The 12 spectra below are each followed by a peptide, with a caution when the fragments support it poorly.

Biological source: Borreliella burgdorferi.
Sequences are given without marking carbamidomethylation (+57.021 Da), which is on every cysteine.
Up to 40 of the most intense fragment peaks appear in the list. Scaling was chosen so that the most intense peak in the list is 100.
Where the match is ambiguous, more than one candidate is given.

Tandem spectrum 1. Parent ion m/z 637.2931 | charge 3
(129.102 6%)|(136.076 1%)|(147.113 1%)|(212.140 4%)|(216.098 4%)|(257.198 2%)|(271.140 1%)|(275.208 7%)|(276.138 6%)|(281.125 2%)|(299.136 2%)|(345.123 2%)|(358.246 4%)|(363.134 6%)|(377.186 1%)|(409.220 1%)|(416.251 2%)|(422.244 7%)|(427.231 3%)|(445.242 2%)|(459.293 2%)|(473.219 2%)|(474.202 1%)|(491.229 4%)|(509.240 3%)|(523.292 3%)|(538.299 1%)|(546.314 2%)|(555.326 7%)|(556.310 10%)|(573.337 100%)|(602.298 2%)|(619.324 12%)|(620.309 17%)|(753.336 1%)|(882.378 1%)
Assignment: unassigned

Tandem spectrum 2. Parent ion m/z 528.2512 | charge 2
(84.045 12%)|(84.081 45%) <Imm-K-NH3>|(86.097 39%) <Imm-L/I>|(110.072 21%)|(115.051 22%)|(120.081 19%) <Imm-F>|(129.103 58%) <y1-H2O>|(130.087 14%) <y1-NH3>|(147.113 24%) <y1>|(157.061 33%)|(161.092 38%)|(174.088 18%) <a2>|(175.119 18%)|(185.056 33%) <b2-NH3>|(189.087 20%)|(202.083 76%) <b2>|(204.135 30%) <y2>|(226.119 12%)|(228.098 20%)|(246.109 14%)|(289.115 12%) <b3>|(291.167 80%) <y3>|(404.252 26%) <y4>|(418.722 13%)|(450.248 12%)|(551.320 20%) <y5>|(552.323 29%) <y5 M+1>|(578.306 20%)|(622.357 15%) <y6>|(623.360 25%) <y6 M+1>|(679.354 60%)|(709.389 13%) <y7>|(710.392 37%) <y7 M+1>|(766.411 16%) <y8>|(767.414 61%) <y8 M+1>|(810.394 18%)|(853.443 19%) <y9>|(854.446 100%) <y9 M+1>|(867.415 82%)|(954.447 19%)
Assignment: SNSGSAFISGK isolated at M+1
Confidence: 0.70
Also possible: SN[Deamidated]SGSAFISGK (confidence 0.20)
Either deamidation, or the instrument picked a heavier isotope.

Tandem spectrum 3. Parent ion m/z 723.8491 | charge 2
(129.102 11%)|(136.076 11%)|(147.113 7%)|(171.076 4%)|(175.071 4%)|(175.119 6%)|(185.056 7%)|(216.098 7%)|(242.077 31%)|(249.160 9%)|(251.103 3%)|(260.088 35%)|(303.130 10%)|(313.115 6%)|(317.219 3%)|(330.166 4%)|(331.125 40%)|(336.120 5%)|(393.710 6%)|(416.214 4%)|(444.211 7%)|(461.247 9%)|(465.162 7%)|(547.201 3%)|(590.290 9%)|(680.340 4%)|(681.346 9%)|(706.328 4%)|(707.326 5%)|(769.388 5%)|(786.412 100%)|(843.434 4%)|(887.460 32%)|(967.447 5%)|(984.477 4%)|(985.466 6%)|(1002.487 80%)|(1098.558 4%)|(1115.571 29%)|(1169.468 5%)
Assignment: no confident match

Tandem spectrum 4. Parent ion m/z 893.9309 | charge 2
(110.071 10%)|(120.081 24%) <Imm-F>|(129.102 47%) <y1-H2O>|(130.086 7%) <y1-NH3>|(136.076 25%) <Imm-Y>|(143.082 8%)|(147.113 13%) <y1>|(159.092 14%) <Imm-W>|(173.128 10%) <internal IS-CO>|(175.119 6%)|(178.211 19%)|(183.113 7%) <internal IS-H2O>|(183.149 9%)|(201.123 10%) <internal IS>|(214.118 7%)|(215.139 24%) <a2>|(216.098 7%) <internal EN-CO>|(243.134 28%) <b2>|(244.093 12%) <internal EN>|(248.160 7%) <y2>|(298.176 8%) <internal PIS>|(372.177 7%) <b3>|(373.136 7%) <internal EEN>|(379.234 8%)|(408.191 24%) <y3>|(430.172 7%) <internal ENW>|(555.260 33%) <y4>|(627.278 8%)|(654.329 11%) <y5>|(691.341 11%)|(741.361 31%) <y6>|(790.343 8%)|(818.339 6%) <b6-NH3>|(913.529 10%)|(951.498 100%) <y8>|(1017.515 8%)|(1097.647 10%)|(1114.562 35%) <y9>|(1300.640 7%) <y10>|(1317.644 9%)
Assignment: LEENWYPISVFCTK isolated at M+1
Confidence: 0.90
Chemical formula: C83H120N18O24S | Calculated monoisotopic mass: 1784.8444 Da

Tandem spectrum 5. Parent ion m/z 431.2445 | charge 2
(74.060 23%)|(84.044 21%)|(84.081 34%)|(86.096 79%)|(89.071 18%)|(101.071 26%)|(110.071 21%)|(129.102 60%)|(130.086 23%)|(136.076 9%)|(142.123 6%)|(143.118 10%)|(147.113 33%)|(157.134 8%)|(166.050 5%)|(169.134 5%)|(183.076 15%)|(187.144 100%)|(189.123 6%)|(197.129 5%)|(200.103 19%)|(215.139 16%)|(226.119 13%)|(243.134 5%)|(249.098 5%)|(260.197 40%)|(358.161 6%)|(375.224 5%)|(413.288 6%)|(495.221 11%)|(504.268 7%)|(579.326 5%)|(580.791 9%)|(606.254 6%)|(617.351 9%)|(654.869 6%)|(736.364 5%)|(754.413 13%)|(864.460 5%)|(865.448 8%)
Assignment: no confident match

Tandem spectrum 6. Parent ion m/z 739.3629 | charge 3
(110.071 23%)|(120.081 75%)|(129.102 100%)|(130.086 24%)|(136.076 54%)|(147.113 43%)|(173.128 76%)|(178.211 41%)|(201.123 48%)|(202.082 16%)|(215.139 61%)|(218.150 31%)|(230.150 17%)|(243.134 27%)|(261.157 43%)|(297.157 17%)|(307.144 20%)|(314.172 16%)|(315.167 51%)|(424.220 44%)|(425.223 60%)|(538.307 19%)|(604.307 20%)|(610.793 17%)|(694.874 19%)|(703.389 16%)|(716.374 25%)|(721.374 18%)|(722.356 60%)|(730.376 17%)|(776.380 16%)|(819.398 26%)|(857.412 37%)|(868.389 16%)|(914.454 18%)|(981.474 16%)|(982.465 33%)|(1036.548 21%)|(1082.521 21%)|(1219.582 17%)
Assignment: unidentified

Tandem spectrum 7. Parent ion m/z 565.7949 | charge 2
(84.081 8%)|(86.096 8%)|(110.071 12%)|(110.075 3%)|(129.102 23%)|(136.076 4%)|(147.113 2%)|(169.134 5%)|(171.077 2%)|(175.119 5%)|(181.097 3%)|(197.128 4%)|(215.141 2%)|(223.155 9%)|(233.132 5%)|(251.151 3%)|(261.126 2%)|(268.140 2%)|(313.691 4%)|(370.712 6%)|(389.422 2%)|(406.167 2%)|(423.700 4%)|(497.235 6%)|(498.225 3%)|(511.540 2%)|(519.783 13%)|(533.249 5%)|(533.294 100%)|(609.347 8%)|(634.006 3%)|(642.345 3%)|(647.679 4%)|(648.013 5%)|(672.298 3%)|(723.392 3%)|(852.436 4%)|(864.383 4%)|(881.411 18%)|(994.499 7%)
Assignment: no confident match

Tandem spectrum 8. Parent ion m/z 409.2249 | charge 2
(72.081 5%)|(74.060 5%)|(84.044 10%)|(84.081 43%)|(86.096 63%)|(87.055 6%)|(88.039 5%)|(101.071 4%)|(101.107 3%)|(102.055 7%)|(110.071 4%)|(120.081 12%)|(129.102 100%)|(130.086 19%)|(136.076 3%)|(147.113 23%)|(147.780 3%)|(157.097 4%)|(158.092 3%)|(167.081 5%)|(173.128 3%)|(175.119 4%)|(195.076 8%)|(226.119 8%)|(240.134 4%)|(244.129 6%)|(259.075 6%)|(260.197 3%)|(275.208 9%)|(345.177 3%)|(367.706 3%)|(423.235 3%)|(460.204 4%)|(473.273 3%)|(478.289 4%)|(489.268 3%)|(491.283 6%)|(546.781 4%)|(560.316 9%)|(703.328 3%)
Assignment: not identified

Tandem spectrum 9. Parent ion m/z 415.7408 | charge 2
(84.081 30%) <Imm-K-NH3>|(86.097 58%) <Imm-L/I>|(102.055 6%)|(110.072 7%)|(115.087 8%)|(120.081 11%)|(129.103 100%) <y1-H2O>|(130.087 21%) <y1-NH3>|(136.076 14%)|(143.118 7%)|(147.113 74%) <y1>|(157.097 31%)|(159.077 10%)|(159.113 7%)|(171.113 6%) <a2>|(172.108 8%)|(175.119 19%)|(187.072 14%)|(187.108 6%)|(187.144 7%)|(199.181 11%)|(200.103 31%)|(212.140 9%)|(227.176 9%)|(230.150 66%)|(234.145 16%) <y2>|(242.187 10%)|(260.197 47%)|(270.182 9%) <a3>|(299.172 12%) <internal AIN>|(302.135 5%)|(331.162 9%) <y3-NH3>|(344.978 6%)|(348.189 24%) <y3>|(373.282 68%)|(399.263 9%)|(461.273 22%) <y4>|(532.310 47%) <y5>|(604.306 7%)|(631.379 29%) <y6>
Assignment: [Acetyl]-GVVAINSK isolated at M+1
Confidence: 0.90
Chemical formula: C36H64N10O12 | Calculated monoisotopic mass: 828.4705 Da

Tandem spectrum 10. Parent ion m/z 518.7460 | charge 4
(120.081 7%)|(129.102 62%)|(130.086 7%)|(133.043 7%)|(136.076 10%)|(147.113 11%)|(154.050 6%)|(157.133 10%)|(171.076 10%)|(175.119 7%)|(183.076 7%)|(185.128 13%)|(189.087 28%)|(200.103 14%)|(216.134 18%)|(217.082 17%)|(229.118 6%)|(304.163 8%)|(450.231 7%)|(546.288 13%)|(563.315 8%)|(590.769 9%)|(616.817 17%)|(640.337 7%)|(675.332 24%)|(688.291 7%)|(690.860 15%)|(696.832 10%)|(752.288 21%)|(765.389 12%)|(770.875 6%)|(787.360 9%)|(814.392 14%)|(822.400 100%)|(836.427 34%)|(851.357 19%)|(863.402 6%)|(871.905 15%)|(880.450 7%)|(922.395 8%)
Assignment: no peptide assigned

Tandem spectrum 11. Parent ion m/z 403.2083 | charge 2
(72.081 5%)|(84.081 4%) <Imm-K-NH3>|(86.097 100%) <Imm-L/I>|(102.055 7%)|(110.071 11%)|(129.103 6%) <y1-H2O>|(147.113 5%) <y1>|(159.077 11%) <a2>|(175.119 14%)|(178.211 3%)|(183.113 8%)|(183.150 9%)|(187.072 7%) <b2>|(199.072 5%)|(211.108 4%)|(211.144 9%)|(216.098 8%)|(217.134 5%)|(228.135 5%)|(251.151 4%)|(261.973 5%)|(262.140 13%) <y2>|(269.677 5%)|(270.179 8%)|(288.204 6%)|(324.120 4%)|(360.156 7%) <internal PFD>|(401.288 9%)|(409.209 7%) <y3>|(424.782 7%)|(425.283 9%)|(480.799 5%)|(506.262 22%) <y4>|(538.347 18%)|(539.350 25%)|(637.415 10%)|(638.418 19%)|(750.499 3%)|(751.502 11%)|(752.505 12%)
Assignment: N[Deamidated]AIPFDK
Confidence: 0.99
Chemical formula: C37H56N8O12 | Calculated monoisotopic mass: 804.4018 Da | Precursor mass error: +0.3 ppm

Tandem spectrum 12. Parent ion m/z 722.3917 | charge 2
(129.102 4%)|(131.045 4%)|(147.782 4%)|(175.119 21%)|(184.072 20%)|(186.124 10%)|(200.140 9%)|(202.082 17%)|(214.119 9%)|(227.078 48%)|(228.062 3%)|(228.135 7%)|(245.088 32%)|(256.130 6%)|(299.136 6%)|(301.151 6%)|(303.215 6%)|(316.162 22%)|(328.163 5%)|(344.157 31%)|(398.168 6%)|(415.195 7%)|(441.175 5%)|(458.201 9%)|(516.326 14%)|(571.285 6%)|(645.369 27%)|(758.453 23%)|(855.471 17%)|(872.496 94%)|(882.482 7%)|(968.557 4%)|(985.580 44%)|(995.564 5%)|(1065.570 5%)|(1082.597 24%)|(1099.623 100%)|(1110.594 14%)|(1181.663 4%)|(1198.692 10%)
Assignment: unassigned